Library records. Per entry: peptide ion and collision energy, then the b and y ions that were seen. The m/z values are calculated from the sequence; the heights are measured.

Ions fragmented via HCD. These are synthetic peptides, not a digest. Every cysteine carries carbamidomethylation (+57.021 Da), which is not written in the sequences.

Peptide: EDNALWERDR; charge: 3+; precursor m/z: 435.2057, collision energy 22
175.119 ... 20 (y1)
223.627 ... 40 (y3++)
245.077 ... 20 (b2)
288.148 ... 150 (y4++)
381.188 ... 999 (y5++)
437.730 ... 519 (y6++)
473.249 ... 270 (y7++)
530.270 ... 250 (y8++)
587.784 ... 90 (y9++)

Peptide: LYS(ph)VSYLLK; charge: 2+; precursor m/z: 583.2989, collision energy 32
147.113 ... 490 (y1)
260.197 ... 460 (y2)
277.155 ... 579 (b2)
373.281 ... 370 (y3)
444.153 ... 190 (b3)
526.757 ... 190 (y8++)
536.344 ... 280 (y4)
623.376 ... 999 (y5)
630.253 ... 80 (b5)
722.445 ... 509 (y6)
889.443 ... 959 (y7)
1052.506 ... 160 (y8)

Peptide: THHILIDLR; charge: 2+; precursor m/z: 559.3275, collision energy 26
175.119 ... 26 (y1)
239.114 ... 762 (b2)
288.203 ... 946 (y2)
376.173 ... 315 (b3)
403.230 ... 26 (y3)
440.274 ... 552 (y7++)
489.257 ... 158 (b4)
508.804 ... 158 (y8++)
516.314 ... 53 (y4)
602.341 ... 105 (b5)
629.398 ... 263 (y5)
715.425 ... 53 (b6)
742.482 ... 368 (y6)
830.452 ... 394 (b7)
879.541 ... 999 (y7)

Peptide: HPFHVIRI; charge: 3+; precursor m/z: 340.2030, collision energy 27
132.102 ... 60 (y1)
235.119 ... 300 (b2)
260.127 ... 230 (b4++)
288.203 ... 460 (y2)
319.211 ... 679 (y5++)
382.187 ... 480 (b3)
392.745 ... 270 (y6++)
401.287 ... 829 (y3)
441.271 ... 380 (y7++)
500.355 ... 999 (y4)
519.246 ... 190 (b4)
637.414 ... 789 (y5)
784.483 ... 350 (y6)

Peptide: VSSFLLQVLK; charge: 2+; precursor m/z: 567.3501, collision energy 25
147.113 ... 130 (y1)
187.108 ... 480 (b2)
260.197 ... 90 (y2)
274.140 ... 40 (b3)
357.250 ... 30 (y6++)
359.265 ... 90 (y3)
421.208 ... 30 (b4)
430.784 ... 40 (y7++)
474.300 ... 100 (y8++)
487.324 ... 200 (y4)
517.816 ... 40 (y9++)
534.292 ... 60 (b5)
600.408 ... 490 (y5)
647.376 ... 30 (b6)
713.492 ... 509 (y6)
775.435 ... 40 (b7)
860.560 ... 310 (y7)
874.503 ... 30 (b8)
947.592 ... 999 (y8)
987.587 ... 30 (b9)
1034.625 ... 539 (y9)

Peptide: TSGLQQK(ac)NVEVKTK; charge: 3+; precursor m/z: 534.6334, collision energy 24
189.087 ... 180 (b2)
246.108 ... 30 (b3)
248.160 ... 20 (y2)
352.221 ... 10 (y6++)
359.193 ... 30 (b4)
376.255 ... 20 (y3)
393.211 ... 20 (b7++)
409.243 ... 10 (y7++)
450.233 ... 10 (b8++)
475.324 ... 30 (y4)
487.251 ... 20 (b5)
494.295 ... 30 (y8++)
499.767 ... 20 (b9++)
558.325 ... 70 (y9++)
604.366 ... 80 (y5)
615.310 ... 10 (b6)
622.354 ... 190 (y10++)
678.896 ... 70 (y11++)
703.435 ... 30 (y6)
707.407 ... 999 (y12++)
750.923 ... 310 (y13++)
817.478 ... 40 (y7)
899.458 ... 10 (b8)
987.583 ... 10 (y8)

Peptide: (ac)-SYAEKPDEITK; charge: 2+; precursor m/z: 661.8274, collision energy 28
147.113 ... 300 (y1)
248.160 ... 569 (y2)
293.113 ... 340 (b2)
361.245 ... 130 (y3)
364.150 ... 839 (b3)
415.735 ... 90 (y7++)
417.187 ... 10 (b7++)
480.256 ... 50 (y8++)
481.709 ... 10 (b8++)
490.287 ... 200 (y4)
493.193 ... 150 (b4)
515.774 ... 260 (y9++)
538.251 ... 30 (b9++)
588.775 ... 50 (b10++)
597.306 ... 350 (y10++)
605.314 ... 40 (y5)
621.288 ... 20 (b5)
702.367 ... 999 (y6)
718.341 ... 10 (b6)
830.462 ... 370 (y7)
833.368 ... 130 (b7)
959.504 ... 330 (y8)
962.410 ... 140 (b8)
1030.542 ... 200 (y9)
1075.494 ... 80 (b9)
1176.542 ... 40 (b10)
1193.605 ... 20 (y10)

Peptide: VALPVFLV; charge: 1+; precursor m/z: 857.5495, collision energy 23
284.197 ... 20 (b3)
378.239 ... 60 (y3)
381.250 ... 60 (b4)
480.318 ... 190 (b5)
574.360 ... 999 (y5)
627.386 ... 709 (b6)
687.444 ... 160 (y6)
740.471 ... 450 (b7)

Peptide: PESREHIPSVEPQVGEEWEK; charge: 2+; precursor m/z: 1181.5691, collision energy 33
147.113 ... 20 (y1)
276.155 ... 40 (y2)
462.235 ... 180 (y3)
470.236 ... 30 (b4)
591.277 ... 150 (y4)
599.278 ... 40 (b5)
631.312 ... 40 (b11++)
736.337 ... 230 (b6)
743.868 ... 100 (b13++)
777.341 ... 280 (y6)
793.402 ... 40 (b14++)
849.421 ... 999 (b7)
876.410 ... 140 (y7)
886.434 ... 40 (b16++)
950.955 ... 170 (b17++)
1043.995 ... 120 (b18++)
1068.521 ... 200 (y18++)
1101.521 ... 599 (y9)
1108.516 ... 220 (b19++)
1132.575 ... 130 (b10)
1230.564 ... 100 (y10)
1261.617 ... 569 (b11)
1513.717 ... 360 (y13)
1585.797 ... 40 (b14)

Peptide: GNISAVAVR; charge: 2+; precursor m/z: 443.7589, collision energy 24
172.072 ... 430 (b2)
175.119 ... 40 (y1)
274.187 ... 30 (y2)
285.156 ... 110 (b3)
345.224 ... 120 (y3)
358.227 ... 50 (y7++)
372.188 ... 50 (b4)
443.225 ... 20 (b5)
444.293 ... 350 (y4)
515.330 ... 430 (y5)
602.362 ... 999 (y6)
715.446 ... 160 (y7)